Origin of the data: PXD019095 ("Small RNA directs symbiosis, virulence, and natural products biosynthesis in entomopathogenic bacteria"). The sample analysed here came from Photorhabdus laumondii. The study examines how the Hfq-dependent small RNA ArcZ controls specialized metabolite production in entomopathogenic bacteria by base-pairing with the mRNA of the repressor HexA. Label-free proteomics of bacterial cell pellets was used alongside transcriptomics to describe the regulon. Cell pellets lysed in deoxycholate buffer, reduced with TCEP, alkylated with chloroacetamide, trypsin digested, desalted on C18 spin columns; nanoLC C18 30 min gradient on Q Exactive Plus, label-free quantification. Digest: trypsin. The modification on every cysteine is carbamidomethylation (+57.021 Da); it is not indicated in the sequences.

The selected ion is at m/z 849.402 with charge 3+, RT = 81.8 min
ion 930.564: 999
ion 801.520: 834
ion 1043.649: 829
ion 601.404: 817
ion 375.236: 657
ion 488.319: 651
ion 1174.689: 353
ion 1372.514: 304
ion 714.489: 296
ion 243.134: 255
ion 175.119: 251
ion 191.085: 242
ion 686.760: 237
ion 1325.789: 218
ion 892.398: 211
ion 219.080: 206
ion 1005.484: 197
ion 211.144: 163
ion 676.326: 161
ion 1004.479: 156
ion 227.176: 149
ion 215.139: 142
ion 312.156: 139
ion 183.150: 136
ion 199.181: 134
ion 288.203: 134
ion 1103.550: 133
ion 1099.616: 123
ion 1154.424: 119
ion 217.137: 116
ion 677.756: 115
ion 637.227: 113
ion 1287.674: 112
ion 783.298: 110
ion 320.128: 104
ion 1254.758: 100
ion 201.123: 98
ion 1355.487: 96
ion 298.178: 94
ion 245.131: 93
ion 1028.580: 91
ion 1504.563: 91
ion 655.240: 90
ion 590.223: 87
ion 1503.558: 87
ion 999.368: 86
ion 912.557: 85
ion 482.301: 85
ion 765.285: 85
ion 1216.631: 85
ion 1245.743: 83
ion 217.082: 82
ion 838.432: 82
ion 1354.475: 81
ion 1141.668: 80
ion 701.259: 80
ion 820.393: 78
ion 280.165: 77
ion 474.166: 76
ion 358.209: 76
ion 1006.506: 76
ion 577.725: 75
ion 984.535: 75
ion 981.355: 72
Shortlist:
- SMTDGYQSEMGNAMLESLLISLR, firm, 99%
Mods: none | Elemental formula: C106H176N28O38S3 | Intensity explained: 72% | Backbone bonds with an ion: 16 of 22 | From protein: Periplasmic chaperone PpiD (ppiD, A0A6L9JNT7) | Location: 590-612 | Neutral mass: 2545.184 Da | Stretches of unproven order: D4-Y6, S8-E9, M10-A13
Fragment annotation: y1 at 175.12; a2 at 191.09; int LL-CO at 199.18; int SL at 201.12; int LE-CO at 215.14; int TD at 217.08; int ML-CO at 217.14; b2 at 219.08; int LL at 227.18; int LE at 243.13; int ML at 245.13; y2 at 288.20; b3 at 320.13; y3-NH3 at 358.21; y3 at 375.24; b5-H2O at 474.17; y4 at 488.32; y5 at 601.40; b6-H2O at 637.23; b6 at 655.24; y6 at 714.49; b7-H2O at 765.29; b7 at 783.30; y7 at 801.52; y22^3 at 820.39; y8-H2O at 912.56; y8 at 930.56; b9-H2O at 981.36; b9 at 999.37; y9 at 1043.65; y10 at 1174.69; b13-NH3 at 1355.49; b13 at 1372.51; b14 at 1503.56; b14+i at 1504.56